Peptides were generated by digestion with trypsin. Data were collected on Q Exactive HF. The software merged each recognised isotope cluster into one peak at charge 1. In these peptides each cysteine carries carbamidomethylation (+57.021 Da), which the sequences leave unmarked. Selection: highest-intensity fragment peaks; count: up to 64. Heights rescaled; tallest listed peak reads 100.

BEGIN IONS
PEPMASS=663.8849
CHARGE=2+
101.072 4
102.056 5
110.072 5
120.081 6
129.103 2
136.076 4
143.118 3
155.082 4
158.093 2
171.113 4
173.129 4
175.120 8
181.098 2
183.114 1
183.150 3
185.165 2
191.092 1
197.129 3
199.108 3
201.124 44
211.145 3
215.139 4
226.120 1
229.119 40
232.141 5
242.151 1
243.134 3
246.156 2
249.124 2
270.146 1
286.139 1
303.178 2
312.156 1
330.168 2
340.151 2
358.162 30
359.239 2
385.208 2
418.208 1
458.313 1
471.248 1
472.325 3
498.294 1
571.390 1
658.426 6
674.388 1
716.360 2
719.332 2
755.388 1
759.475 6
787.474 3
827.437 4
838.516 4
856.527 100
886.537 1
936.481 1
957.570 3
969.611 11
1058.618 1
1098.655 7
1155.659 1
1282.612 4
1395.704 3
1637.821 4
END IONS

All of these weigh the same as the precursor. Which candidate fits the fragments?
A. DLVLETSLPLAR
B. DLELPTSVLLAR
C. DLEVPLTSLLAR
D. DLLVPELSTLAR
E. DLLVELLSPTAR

B. Matching b and y ions: 5 for A, 13 for B, 8 for C, 5 for D and 4 for E.

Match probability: 99%
Peak assignments: E immonium 102.056, y1-NH3 158.093, int PT-CO 171.113, y1 175.120, int PT-H2O 181.098, int LP-CO 183.150, int PT 199.108, a2 201.124, int LP 211.145, int LE-CO 215.139, b2 229.119, int LE 243.134, y2 246.156, int PTS 286.139, a3 330.168, b3-H2O 340.151, b3 358.162, y3 359.239, int PTSV 385.208, b4 471.248, y4 472.325, int PTSVL 498.294, y5 571.390, y6 658.426, y7 759.475, y8-H2O 838.516, y8 856.527, y9 969.611, y10 1098.655